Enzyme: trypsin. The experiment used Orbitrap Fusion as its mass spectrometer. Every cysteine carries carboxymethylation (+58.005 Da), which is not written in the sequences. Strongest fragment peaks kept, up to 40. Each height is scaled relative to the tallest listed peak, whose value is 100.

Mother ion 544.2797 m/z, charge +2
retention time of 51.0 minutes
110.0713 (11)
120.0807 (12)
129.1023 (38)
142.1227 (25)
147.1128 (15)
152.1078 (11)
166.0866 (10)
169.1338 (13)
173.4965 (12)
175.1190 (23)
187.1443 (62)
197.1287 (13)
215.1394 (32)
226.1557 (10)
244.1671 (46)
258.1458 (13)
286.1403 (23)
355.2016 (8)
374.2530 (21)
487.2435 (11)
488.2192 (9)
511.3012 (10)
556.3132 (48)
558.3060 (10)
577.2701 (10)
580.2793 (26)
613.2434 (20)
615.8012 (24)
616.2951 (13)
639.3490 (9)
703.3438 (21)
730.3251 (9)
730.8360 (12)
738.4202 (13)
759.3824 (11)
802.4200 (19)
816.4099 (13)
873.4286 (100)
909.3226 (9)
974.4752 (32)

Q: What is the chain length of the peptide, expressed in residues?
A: Length: 10 residues.

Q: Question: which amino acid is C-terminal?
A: Lysine [K].

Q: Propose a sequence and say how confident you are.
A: LTGGSNWQPK
How sure: almost certain

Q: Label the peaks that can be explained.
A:
129.1023,y1-H2O
147.1128,y1
187.1443,a2
197.1287,b2-H2O
215.1394,b2
226.1557,y2-H2O
244.1671,y2
355.2016,y3-NH3
558.3060,y4
759.3824,y6
816.4099,y7
873.4286,y8
974.4752,y9